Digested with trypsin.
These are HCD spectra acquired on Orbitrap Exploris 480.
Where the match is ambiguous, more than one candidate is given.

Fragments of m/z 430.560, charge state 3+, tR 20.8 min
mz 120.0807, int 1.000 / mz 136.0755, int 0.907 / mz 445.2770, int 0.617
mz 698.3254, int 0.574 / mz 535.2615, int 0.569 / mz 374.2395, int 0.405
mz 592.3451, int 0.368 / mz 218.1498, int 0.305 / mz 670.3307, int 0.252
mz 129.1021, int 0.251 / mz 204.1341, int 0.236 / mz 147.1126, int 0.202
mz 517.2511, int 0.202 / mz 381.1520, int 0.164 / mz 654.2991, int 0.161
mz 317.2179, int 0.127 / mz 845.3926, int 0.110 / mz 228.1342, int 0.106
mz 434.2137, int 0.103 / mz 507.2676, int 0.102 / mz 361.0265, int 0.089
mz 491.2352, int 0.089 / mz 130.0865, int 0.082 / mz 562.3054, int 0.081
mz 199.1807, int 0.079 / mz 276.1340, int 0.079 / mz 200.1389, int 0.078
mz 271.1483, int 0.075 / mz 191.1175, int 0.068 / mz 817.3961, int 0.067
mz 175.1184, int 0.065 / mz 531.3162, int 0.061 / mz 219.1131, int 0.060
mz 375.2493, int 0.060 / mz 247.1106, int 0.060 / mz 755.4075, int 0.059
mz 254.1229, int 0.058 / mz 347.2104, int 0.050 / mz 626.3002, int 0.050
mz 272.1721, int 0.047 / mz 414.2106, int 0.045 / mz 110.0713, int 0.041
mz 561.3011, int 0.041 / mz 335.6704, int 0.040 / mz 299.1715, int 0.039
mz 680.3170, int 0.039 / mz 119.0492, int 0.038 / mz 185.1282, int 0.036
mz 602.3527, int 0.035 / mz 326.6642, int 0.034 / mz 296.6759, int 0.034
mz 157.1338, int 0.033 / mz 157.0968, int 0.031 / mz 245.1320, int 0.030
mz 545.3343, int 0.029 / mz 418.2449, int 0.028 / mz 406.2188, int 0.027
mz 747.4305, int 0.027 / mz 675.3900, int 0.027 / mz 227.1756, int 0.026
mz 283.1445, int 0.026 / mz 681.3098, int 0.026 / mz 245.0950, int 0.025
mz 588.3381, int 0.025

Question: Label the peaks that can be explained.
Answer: 147.1126 y1 +K; 218.1498 y2 +A; 317.2179 y3 +V; 374.2395 y4 +G; 445.2770 y5 +A; 592.3451 y6 +F; 296.6759 y6^2; 755.4075 y7 +Y; 271.1483 b2 +NR; 434.2137 b3 +Y; 535.2615 b4 +T; 698.3254 b5 +Y; 845.3926 b6 +F; 129.1021 y1-H2O; 130.0865 y1-NH3; 200.1389 y2-H2O; 254.1229 b2-NH3; 517.2511 b4-H2O; 680.3170 b5-H2O; 406.2188 a3; 507.2676 a4; 670.3307 a5; 817.3961 a6; 157.0968 internal-GV; 191.1175 internal-FA-CO; 219.1131 internal-FA; 228.1342 internal-AGV; 276.1340 internal-FAG; 299.1715 internal-AGVA; 120.0807 F immonium; 136.0755 Y immonium

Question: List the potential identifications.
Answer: NRYTYFAGVAK
Match probability: 0.99